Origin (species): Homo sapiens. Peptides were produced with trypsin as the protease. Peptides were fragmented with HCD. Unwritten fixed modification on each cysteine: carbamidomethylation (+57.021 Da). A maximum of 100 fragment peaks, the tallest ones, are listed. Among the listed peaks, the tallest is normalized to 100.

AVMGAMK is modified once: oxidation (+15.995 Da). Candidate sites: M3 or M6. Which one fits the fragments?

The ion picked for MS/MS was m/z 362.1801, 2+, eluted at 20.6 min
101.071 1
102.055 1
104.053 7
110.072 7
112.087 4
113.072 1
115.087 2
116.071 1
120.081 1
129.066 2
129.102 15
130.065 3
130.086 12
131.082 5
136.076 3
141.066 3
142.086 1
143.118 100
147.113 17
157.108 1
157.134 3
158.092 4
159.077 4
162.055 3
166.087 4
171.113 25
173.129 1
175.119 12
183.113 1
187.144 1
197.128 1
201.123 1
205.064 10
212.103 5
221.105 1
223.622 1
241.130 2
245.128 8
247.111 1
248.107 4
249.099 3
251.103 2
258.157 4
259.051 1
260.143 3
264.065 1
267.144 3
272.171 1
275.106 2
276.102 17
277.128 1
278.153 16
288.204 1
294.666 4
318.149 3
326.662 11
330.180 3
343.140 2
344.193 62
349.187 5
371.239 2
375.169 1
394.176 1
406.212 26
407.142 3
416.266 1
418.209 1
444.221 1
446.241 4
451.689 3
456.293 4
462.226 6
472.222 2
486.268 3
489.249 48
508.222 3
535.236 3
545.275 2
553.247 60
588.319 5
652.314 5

The modification is located at M3, i.e. AVM(ox)GAMK. y2 at 278.153, y3 at 349.187 and y4 at 406.212 can be matched with the modification on M3, but not with it on M6.

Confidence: 99%
Interpreted peaks:
int GA-CO 101.071
imm M 104.053
int GA 129.066
y1-H2O 129.102
y1-NH3 130.086
a2 143.118
y1 147.113
b2 171.113
int M(ox)G 205.064
y5-CH4SO^2 245.128
int VM(ox) 247.111
y2-H2O 260.143
int M(ox)GA 276.102
y5^2 277.128
y2 278.153
b3 318.149
y6^2 326.662
parent-CH4SO^2 330.180
y3 349.187
b4 375.169
y4 406.212
int M(ox)GAM 407.142
y5-CH4SO 489.249
y5 553.247
y6-CH4SO 588.319
y6 652.314